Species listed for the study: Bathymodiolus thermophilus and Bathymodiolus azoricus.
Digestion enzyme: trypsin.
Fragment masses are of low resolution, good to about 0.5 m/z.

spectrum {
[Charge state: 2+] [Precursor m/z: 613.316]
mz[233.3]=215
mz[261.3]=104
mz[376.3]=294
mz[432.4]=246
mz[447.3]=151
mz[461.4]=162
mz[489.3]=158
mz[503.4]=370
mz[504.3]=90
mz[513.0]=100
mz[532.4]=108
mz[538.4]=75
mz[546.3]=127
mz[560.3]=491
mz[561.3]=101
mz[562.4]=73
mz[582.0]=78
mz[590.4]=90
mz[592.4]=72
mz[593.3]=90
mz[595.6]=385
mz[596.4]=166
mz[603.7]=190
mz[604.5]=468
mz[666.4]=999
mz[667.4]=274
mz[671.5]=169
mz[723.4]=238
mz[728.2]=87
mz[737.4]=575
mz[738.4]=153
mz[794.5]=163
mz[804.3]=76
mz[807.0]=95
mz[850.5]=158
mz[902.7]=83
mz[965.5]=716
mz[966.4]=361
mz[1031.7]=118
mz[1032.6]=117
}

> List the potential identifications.
FIDLAYAQER (prob. 0.99)

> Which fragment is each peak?
233.3 → a2
261.3 → b2
376.3 → b3
432.4 → y3
461.4 → a4
489.3 → b4
503.4 → y4
504.3 → y4 iso1
532.4 → a5
560.3 → b5
561.3 → b5 iso1
604.5 → p-18(2+)
666.4 → y5
667.4 → y5 iso1
723.4 → b6
737.4 → y6
738.4 → y6 iso1
794.5 → b7
850.5 → y7
965.5 → y8
966.4 → y8 iso1